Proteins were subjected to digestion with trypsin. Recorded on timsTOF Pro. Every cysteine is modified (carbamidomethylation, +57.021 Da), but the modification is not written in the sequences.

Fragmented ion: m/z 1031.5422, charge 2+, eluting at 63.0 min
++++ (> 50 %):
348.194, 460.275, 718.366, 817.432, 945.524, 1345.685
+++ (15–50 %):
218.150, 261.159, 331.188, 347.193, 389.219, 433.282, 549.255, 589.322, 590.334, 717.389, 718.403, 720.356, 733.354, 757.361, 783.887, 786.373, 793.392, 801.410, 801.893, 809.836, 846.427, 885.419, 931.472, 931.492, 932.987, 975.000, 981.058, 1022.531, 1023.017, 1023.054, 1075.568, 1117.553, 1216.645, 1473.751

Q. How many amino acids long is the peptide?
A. Length: 18 residues.

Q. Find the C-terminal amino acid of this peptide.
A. It is lysine (K).

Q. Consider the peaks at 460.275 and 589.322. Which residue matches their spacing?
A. Here the gap is 129.047, a match for glutamate (E) with its residue mass of 129.043.

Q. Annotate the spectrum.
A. 218.15 y2 +AK, 347.19 y3 +E, 460.28 y4 +I, 589.32 y5 +E, 718.37 y6 +E, 817.43 y7 +V, 945.52 y8 +K, 1216.65 y11 +AAE, 1345.69 y12 +E, 801.41 y14(2+) +QQ, 931.47 y16(2+) +FI, 975.00 y17(2+) +S, 348.19 b3 +ISF, 717.39 b6 +IQQ, 846.43 b7 +E, 1117.55 b10 +AAE, 1473.75 b13 +KVE, 801.89 b14(2+) +E, 793.39 b14-NH3(2+), 1022.53 p-H2O(2+), 1023.02 p-NH3(2+), 261.16 int FI, 389.22 int FIQ

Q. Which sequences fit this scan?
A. ISFIQQEAAEKVEEIEAK
Posterior probability: 99%